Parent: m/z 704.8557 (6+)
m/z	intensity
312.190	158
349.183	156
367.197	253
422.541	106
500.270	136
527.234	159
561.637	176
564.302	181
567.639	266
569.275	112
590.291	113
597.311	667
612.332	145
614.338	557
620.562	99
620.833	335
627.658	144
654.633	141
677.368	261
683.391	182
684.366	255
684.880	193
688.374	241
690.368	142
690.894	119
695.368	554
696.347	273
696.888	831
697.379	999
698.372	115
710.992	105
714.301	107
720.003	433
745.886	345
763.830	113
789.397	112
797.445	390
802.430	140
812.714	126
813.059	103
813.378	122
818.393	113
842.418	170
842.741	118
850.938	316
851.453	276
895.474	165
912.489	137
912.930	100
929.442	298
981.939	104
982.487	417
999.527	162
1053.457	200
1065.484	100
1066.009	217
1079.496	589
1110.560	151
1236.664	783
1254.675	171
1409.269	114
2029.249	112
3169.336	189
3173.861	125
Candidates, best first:
1) HRGQHHQQQQAAGGSESHPVPPTAPLTPLLHGEGASQQPR (90%)
Modified residues: none
Elemental formula: C179H279N63O57
Monoisotopic mass: 4223.0870 Da
Error: +0.8 ppm
Explained intensity: 29%
Bond coverage: 12 of 39
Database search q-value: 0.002
Source protein: 7SK snRNA methylphosphate capping enzyme (MEPCE, Q7L2J0)
Taxon: Homo sapiens
Observed mass: 4223.091 Da
Annotated peaks: 929.442 is y9+ | 590.291 is y11++ | 695.368 is y13++ | 745.886 is y14++ | 802.430 is y15++ | 567.639 is y16+++ | 569.275 is b9++ | 422.541 is b10+++ | 912.930 is b17++ | 654.633 is b18+++ | 1079.496 is b20++ | 720.003 is b20+++ | 818.393 is b23+++ | 597.311 is y5-H2O+ | 312.190 is internal PLT | 367.197 is internal PPTA

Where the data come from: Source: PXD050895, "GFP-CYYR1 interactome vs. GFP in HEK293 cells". The sample comes from Homo sapiens. Sample conditions: strain: HEK293; material: cell lysate; extract: GFP-Trap affinity pull-down. The enzyme used for digestion was trypsin. Acquired on Q Exactive HF-X with HCD.